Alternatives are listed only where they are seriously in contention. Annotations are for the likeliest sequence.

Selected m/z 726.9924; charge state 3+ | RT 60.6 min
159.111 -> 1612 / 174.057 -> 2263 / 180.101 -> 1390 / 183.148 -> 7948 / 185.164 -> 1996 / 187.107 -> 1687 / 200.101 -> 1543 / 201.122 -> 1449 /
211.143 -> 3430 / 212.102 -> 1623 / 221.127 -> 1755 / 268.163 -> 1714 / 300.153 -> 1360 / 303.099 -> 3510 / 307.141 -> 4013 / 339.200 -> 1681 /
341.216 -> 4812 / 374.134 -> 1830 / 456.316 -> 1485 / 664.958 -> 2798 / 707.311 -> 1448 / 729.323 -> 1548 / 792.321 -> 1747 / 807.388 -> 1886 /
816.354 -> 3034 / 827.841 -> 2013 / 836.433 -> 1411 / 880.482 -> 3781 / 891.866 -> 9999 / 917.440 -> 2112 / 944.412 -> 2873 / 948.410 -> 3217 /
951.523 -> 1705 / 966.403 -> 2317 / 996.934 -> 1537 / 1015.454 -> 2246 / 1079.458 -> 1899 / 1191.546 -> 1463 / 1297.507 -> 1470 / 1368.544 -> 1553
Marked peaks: 307.14 [y2 +C[+57.0215]K], 707.31 [y5 +ERD], 966.40 [y7 +QM], 1297.51 [y10 +SED], 1368.54 [y11 +A], 792.32 [y13++ +TN], 827.84 [y14++ +A], 891.87 [y16++ +GA], 948.41 [y17++ +L], 996.93 [y18++ +P], 664.96 [y18+++], 187.11 [b2 +VS], 159.11 [a2], 200.10 [GAA internal], 268.16 [PLG internal], 339.20 [PLGA internal]
Possible identities:
#1 VSPLGAATNASEDQMERDC[+57.0215]K (0.90)
Modified residues: carbamidomethylation on C19
Calculated mass: 2177.9681 Da
Intensity explained: 41%
Backbone bonds with an ion: 10 of 19
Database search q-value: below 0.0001
Protein match: Aminopeptidase like 1 (NPEPL1, A0A671YI76)
Organism: Sparus aurata
Observed mass: 2177.955 Da
Residues whose order the peaks leave open: V1-S2, G5-A6, T8-N9, S11-D13, Q14-M15, E16-D18, C19-K20

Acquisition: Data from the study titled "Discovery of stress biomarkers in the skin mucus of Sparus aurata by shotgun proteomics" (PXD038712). Sample from Sparus aurata. Proteins were subjected to digestion with trypsin. Measurements were performed with Q Exactive as the instrument.